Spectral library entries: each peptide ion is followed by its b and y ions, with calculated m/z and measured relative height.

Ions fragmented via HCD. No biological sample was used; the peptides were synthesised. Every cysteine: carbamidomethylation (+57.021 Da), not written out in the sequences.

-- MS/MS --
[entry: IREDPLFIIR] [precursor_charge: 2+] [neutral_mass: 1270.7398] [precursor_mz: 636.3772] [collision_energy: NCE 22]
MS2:
514.262 (100) "b4"
758.492 (99) "y6"
175.119 (11) "y1"
1097.635 (9) "b9"
270.192 (5) "b2"
871.467 (4) "b7"
984.551 (4) "b8"
1002.562 (4) "y8"
492.779 (3) "b8^2"
873.519 (2) "y7"

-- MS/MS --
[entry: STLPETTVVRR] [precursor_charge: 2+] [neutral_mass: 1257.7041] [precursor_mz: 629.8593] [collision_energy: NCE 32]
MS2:
479.277 (100) "y8^2"
957.548 (34) "y8"
535.819 (24) "y9^2"
175.119 (18) "y1"
189.087 (14) "b2"
366.230 (13) "y6^2"
1084.600 (10) "b10"
731.452 (6) "y6"
586.343 (3) "y10^2"
860.495 (3) "y7"
302.171 (2) "b3"
430.288 (2) "y3"
529.357 (2) "y4"
528.266 (1) "b5"
1070.632 (1) "y9"

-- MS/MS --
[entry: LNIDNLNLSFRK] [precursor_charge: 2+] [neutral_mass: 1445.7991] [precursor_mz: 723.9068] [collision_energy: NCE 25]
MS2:
228.134 (100) "b2"
1106.595 (65) "y9"
610.343 (63) "y10^2"
667.365 (57) "y11^2"
764.441 (53) "y6"
991.568 (44) "y8"
537.314 (43) "y4"
1219.679 (33) "y10"
456.245 (26) "b4"
877.525 (20) "y7"
650.398 (19) "y5"
341.218 (16) "b3"
496.288 (16) "y8^2"
683.372 (16) "b6"
553.801 (14) "y9^2"
570.288 (14) "b5"
450.282 (11) "y3"
303.214 (9) "y2"
797.415 (8) "b7"
910.499 (8) "b8"
147.113 (5) "y1"
650.854 (5) "b11^2"
1300.701 (4) "b11"
997.531 (2) "b9"
1333.722 (2) "y11"

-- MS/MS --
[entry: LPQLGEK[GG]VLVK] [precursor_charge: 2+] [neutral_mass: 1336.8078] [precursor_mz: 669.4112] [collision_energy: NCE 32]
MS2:
612.869 (100) "y10^2"
886.536 (45) "y7"
999.620 (37) "y8"
339.203 (22) "b3"
1127.678 (17) "y9"
147.113 (14) "y1"
246.181 (11) "y2"
452.287 (9) "b4"
979.557 (9) "b8"
211.144 (8) "b2"
359.265 (8) "y3"
700.472 (8) "y5"
829.514 (5) "y6"
458.334 (4) "y4"
564.343 (4) "y9^2"
1092.641 (4) "b9"
1191.710 (4) "b10"
1224.731 (4) "y10"
638.351 (3) "b6"
490.282 (2) "b8^2"
546.824 (2) "b9^2"
880.489 (2) "b7"
443.771 (1) "y7^2"
509.308 (1) "b5"

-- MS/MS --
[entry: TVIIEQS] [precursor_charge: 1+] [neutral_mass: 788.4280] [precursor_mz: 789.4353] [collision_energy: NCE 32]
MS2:
314.207 (100) "b3"
201.123 (78) "b2"
234.108 (23) "y2"
427.292 (16) "b4"
363.151 (8) "y3"
556.334 (5) "b5"

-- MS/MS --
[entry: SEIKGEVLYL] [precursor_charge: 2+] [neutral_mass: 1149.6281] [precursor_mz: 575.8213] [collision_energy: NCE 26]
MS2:
856.477 (100) "b8"
295.165 (52) "y2"
743.393 (26) "b7"
1019.541 (22) "b9"
132.102 (15) "y1"
217.082 (6) "b2"
934.561 (6) "y8"
428.742 (4) "b8^2"
644.325 (4) "b6"
821.477 (3) "y7"
372.200 (2) "b7^2"
408.249 (2) "y3"
510.274 (2) "b9^2"
330.166 (1) "b3"
458.261 (1) "b4"

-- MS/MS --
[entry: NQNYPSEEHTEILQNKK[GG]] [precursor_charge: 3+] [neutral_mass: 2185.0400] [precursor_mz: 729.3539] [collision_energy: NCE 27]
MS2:
833.923 (100) "y13^2"
972.477 (43) "y15^2"
243.109 (27) "b2"
915.455 (27) "y14^2"
357.152 (17) "b3"
520.215 (10) "b4"
744.436 (9) "y5"
785.397 (9) "y12^2"
261.156 (8) "y1"
503.294 (8) "y3"
631.352 (6) "y4"
1087.611 (6) "y8"
389.251 (4) "y2"
612.838 (4) "y9^2"
857.520 (4) "y6"
986.563 (4) "y7"
1224.670 (4) "y9"
963.453 (3) "b16^2"
1353.712 (3) "y10"
677.360 (2) "y10^2"

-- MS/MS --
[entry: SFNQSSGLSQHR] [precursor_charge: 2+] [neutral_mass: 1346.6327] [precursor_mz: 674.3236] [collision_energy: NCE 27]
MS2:
871.438 (100) "y8"
557.273 (72) "y10^2"
784.406 (64) "y7"
697.374 (49) "y6"
527.268 (44) "y4"
999.497 (30) "y9"
1113.540 (29) "y10"
235.108 (23) "b2"
175.119 (21) "y1"
312.178 (20) "y2"
500.252 (15) "y9^2"
349.151 (12) "b3"
640.353 (12) "y5"
440.236 (11) "y3"
564.241 (11) "b5"
630.808 (8) "y11^2"
477.209 (6) "b4"
1173.528 (6) "b11"
821.379 (4) "b8"

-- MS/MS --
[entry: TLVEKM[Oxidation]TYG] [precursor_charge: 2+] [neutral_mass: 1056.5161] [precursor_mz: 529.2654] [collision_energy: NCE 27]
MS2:
843.392 (100) "y7"
215.139 (84) "b2"
744.323 (35) "y6"
819.428 (23) "b7"
615.281 (18) "y5"
422.199 (15) "y7^2"
239.103 (13) "y2"
314.207 (8) "b3"
410.218 (5) "b7^2"
487.186 (4) "y4"
718.380 (4) "b6"
443.250 (3) "b4"
956.476 (3) "y8"
478.742 (2) "y8^2"
571.345 (2) "b5"
491.749 (1) "b8^2"

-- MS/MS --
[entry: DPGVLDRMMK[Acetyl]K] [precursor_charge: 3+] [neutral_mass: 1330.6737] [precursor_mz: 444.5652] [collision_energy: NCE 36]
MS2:
560.304 (100) "y9^2"
482.261 (91) "b5"
963.511 (75) "y7"
147.113 (74) "y1"
317.218 (58) "y2"
850.427 (41) "y6"
270.108 (33) "b3"
368.204 (33) "y5^2"
213.087 (29) "b2"
531.794 (25) "y8^2"
425.717 (24) "y6^2"
735.400 (18) "y5"
579.299 (16) "y4"
448.259 (13) "y3"
377.198 (7) "b7^2"

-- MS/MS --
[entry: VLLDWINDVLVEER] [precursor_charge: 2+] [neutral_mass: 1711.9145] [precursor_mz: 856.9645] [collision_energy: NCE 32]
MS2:
973.495 (100) "y8"
213.160 (97) "b2"
1086.579 (64) "y9"
1387.685 (47) "y11"
1272.658 (38) "y10"
744.425 (32) "y6"
645.357 (31) "y5"
433.204 (28) "y3"
304.162 (24) "y2"
441.271 (23) "b4"
532.273 (22) "y4"
1500.769 (22) "y12"
859.452 (21) "y7"
627.350 (16) "b5"
175.119 (13) "y1"
326.244 (9) "b3"
740.434 (4) "b6"
636.833 (2) "y10^2"
969.504 (2) "b8"
1068.572 (2) "b9"

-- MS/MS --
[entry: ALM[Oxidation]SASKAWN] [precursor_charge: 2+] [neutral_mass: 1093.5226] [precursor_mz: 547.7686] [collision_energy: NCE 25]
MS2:
455.708 (100) "y8^2"
133.061 (66) "y1"
763.373 (48) "y7"
605.304 (27) "y5"
185.128 (24) "b2"
910.409 (24) "y8"
332.164 (21) "b3"
676.341 (17) "y6"
962.476 (17) "b9"
512.250 (16) "y9^2"
776.397 (15) "b8"
319.140 (10) "y2"
481.742 (8) "b9^2"
490.233 (7) "b5"
518.272 (6) "y4"
419.196 (5) "b4"
390.177 (3) "y3"
577.265 (2) "b6"
705.360 (2) "b7"

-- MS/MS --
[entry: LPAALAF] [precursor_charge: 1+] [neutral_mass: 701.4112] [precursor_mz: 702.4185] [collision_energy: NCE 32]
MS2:
353.218 (100) "b4"
466.302 (28) "b5"
282.181 (25) "b3"
537.340 (17) "b6"
211.144 (16) "b2"
589.334 (10) "y6"
237.123 (8) "y2"
166.086 (4) "y1"